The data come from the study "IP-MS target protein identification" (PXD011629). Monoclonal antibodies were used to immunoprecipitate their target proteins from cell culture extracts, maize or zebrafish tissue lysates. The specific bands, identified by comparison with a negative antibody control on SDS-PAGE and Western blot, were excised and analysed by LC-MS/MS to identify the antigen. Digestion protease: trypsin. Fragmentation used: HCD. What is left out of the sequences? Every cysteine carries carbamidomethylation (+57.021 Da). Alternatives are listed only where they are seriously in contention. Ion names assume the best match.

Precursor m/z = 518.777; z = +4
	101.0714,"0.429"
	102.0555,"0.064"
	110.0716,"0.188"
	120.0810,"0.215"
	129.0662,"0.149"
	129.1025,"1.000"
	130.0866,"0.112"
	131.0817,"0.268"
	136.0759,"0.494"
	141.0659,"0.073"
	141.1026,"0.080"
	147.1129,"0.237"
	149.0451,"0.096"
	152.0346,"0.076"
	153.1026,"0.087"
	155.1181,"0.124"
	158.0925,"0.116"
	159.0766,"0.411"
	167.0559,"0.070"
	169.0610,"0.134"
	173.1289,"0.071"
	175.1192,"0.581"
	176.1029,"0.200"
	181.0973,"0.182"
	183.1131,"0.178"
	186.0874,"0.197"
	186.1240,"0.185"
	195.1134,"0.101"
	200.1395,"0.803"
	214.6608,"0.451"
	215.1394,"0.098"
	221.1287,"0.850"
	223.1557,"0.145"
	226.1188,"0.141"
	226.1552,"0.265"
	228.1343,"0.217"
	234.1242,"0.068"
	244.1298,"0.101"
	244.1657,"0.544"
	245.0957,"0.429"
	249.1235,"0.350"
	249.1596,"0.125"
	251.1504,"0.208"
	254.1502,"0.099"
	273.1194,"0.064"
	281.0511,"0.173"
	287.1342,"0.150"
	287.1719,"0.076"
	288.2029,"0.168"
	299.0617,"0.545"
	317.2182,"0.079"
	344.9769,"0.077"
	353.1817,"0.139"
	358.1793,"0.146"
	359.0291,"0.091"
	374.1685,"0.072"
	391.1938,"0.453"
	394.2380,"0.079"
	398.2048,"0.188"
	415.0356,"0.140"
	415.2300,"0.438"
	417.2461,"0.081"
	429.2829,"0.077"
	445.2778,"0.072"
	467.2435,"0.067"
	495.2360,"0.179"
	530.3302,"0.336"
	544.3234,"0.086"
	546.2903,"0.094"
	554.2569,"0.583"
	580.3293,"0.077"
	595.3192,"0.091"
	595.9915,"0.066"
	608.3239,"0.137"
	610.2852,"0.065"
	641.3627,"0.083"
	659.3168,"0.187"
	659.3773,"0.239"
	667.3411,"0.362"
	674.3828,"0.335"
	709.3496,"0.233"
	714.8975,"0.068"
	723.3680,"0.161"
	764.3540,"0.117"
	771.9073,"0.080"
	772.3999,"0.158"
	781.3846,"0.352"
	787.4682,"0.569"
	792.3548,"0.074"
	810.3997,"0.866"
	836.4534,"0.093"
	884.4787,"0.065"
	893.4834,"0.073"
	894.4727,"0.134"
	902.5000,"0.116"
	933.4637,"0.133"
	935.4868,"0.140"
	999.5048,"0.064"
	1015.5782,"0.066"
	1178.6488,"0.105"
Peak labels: {"y1": 147.1129, "y2": 244.1657, "y4": 429.2829, "y5": 530.3302, "y6": 659.3773, "y7": 787.4682, "y7++": 394.2380, "y8": 902.5000, "y9": 1015.5782, "y10": 1178.6488, "y12++": 714.8975, "y15++": 893.4834, "y15+++": 595.9915, "b2": 159.0766, "b3": 287.1342, "y1-H2O": 129.1025, "y1-NH3": 130.0866, "y2-H2O": 226.1552, "y6-H2O": 641.3627, "y8-H2O": 884.4787, "b2-H2O": 141.0659, "a2": 131.0817, "internal TGK": 287.1719, "internal PM(+15.99)I": 358.1793, "internal PM(+15.99)IH": 495.2360, "internal PM(+15.99)IHI": 608.3239, "imm Q": 101.0714, "imm E": 102.0555, "imm H": 110.0716, "imm Y": 136.0759}
Best match: TGQPM(+15.99)IHIYLDKETGKPK, 0.99
Molecular formula: C92H150N24O28S | Explained intensity: 32% | Protein match: RNA-binding protein EWS (EWSR1, Q01844) | Precursor neutral mass: 2071.079 Da | Residues the ladder does not order: T1-G2, P4-I6, H7-I8, G15-K16